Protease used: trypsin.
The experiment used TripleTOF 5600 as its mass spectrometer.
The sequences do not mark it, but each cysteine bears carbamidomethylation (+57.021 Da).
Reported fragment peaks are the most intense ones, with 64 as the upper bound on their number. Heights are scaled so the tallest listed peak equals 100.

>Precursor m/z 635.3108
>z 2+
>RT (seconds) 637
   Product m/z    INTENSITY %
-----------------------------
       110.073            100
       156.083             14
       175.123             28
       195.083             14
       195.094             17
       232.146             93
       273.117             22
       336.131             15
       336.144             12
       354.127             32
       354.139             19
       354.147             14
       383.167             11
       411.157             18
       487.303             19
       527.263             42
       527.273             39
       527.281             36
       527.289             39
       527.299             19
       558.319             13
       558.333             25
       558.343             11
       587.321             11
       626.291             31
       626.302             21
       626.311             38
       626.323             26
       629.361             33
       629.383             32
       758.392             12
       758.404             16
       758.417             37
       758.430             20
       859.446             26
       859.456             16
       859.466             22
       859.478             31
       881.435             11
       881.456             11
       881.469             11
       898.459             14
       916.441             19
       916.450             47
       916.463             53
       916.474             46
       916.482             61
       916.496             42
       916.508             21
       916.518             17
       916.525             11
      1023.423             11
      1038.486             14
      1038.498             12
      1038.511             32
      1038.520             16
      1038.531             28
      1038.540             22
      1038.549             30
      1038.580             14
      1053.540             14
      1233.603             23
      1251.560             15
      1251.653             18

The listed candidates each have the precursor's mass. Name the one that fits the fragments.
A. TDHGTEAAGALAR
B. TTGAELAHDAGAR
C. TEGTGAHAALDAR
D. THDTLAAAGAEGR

Pick A, TDHGTEAAGALAR.

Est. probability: 99%
Fragment assignments: 110.073 imm(H); 336.131 b3-H2O; 354.139 b3; 383.167 b8-H2O(2+); 411.157 b4; 487.303 y5; 527.273 y11(2+); 558.333 y6; 626.311 precursor-H2O(2+); 629.383 y7; 758.417 y8; 859.466 y9; 898.459 y10-H2O; 916.482 y10; 1053.540 y11